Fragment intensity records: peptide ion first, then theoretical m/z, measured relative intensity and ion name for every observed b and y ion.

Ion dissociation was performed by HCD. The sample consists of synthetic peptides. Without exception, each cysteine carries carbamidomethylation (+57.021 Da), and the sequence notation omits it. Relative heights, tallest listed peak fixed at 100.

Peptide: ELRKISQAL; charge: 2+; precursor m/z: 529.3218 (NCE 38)
[926.542,14] (b8+)
[855.505,38] (b7+)
[815.510,10] (y7+)
[640.414,43] (b5+)
[527.330,48] (b4+)
[463.775,10] (b8++)
[428.256,14] (b7++)
[408.259,5] (y7++)
[399.235,33] (b3+)
[320.711,5] (b5++)
[243.134,38] (b2+)
[203.139,48] (y2+)
[132.102,100] (y1+)

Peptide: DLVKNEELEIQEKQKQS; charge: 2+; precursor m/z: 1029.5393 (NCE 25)
[977.018,100] (b16++)
[972.026,40] (y16++)
[915.484,20] (y15++)
[912.989,80] (b15++)
[865.950,40] (y14++)
[362.203,20] (y3+)

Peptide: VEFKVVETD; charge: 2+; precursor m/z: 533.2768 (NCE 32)
[966.478,23] (y8+)
[837.435,94] (y7+)
[831.461,33] (b7+)
[702.419,30] (b6+)
[603.350,77] (b5+)
[504.282,24] (b4+)
[376.187,24] (b3+)
[235.092,51] (y2+)
[229.118,100] (b2+)
[134.045,96] (y1+)

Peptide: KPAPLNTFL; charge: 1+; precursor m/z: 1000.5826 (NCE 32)
[872.488,32] (y8+)
[869.488,30] (b8+)
[775.435,19] (y7+)
[722.420,31] (b7+)
[704.398,100] (y6+)
[621.372,24] (b6+)
[607.345,2] (y5+)
[507.329,27] (b5+)
[494.261,5] (y4+)
[394.245,4] (b4+)
[380.218,3] (y3+)
[297.192,31] (b3+)
[226.155,10] (b2+)